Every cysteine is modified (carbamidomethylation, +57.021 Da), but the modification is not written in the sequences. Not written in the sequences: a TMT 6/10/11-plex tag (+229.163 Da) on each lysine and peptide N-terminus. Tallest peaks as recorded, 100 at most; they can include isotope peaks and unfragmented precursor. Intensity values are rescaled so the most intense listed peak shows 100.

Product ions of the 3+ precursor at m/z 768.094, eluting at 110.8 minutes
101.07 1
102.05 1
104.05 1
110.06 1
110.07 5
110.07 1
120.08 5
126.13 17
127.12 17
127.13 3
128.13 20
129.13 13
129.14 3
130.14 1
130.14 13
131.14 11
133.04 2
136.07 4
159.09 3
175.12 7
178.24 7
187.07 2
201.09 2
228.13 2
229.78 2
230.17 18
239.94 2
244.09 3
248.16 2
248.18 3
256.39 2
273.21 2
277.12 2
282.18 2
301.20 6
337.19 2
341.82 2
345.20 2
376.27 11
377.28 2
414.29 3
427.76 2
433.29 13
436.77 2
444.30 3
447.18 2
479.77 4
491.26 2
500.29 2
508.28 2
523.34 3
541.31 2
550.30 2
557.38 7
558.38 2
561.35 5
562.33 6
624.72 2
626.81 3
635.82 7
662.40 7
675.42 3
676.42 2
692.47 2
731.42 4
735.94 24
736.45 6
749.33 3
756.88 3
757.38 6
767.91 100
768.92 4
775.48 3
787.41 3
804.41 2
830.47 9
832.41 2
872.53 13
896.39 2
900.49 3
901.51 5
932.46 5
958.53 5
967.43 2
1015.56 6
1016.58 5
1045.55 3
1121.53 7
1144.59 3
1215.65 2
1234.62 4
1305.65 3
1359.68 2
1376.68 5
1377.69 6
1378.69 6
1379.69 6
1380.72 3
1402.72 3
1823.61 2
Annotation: {"376.27": "y_1", "433.29": "y_2", "561.35": "y_3", "662.40": "y_4", "775.48": "y_5", "872.53": "y_6", "436.77": "y_6^2+", "444.30": "b_2", "557.38": "b_3", "830.47": "b_6", "901.51": "b_7", "958.53": "b_8", "1015.56": "b_9", "1144.59": "b_10", "427.76": "y_6-18^2+", "500.29": "y_8-17^2+", "244.09": "internal GDA", "101.07": "immonium Q", "102.05": "immonium E", "230.17": "cleaved tag", "126.13": "reporter ion", "127.12": "reporter ion", "127.13": "reporter ion", "128.13": "reporter ion", "129.13": "reporter ion", "129.14": "reporter ion", "130.14": "reporter ion", "130.14": "reporter ion", "131.14": "reporter ion", "377.28": "y_1 iso1", "558.38": "b_3 iso1"}
Peptide candidates:
  TLLTGDAGGEAAGSPLTQGK	0.99
PTMs: only the fixed ones
Calculated mass: 2301.2582 Da
Cleavages seen: 13 of 19
Order not shown by the fragments: T1-L2, T4-D6, A11-S14

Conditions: Species sampled: Felis catus. Sample details: material: kidney cortex. The digest was prepared with trypsin. Measured on Orbitrap Fusion Lumos.